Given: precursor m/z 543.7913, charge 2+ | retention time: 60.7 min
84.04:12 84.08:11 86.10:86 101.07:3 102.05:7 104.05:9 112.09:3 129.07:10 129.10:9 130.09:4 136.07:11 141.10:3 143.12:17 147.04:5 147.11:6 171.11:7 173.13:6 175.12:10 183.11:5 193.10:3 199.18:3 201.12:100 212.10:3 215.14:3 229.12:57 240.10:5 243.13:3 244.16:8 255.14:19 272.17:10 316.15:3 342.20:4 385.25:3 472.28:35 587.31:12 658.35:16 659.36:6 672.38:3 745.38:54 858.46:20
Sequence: DLLSADSLPR - confident
Theoretical neutral mass: 1085.5717 Da
Precursor error: -3.3 ppm
Matched intensity: 73%
Taxon: Nitrospira moscoviensis
Neutral mass: 1085.568 Da
Order not fixed by the main ion series: D1-L2
Fragment assignments:
175.12,y1
272.17,y2
385.25,y3
472.28,y4
587.31,y5
658.35,y6
745.38,y7
858.46,y8
229.12,b2
342.20,b3
255.14,y2-NH3
201.12,a2
316.15,internal-DSL
86.10,immonium L/I
112.09,immonium R-NH3

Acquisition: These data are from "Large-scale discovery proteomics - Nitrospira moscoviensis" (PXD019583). Sample origin: Nitrospira moscoviensis. The sample: run type: fraction series; strain: M-1; genome: NZ_CP011801.1; material: cells; medium: NOB mineral salts medium with nitrite; setting: membrane bioreactor, steady state; extract: soluble protein fraction, high pH reversed-phase fractionated; fraction: high pH fraction 3. Enzyme: trypsin. Acquisition instrument: Q Exactive.